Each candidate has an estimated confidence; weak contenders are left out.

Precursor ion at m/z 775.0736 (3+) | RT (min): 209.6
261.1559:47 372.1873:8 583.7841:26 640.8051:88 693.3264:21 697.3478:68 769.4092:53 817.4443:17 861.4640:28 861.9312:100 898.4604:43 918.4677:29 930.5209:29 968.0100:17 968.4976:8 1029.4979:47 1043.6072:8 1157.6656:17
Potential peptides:
1. ERGVDVLEMHNLLTDIVQNK [0.99]
PTMs: none
Formula: C99H167N29O33S
Matched intensity: 91%
Cleavages seen: 11 of 19
Protein's organism: Pseudomonas putida
Measured neutral mass: 2322.199 Da
Explained peaks: 261.1559 -> y2+, 372.1873 -> y3-NH3+, 583.7841 -> b10++, 640.8051 -> b11++, 697.3478 -> b12++, 769.4092 -> b7+, 817.4443 -> y7+, 861.9312 -> b15++, 898.4604 -> b8+, 918.4677 -> b16++, 930.5209 -> y8+, 968.0100 -> b17++, 1029.4979 -> b9+, 1043.6072 -> y9+, 1157.6656 -> y10+

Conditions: Organism of origin: Pseudomonas putida KT2440. Recorded for this sample: strain: PaW85 (KT2440 isogenic); material: whole cells; genotype: wild type; medium: M9 glucose + casamino acids; time: mid-log phase. Protease used: trypsin. The instrument used was LTQ Orbitrap XL.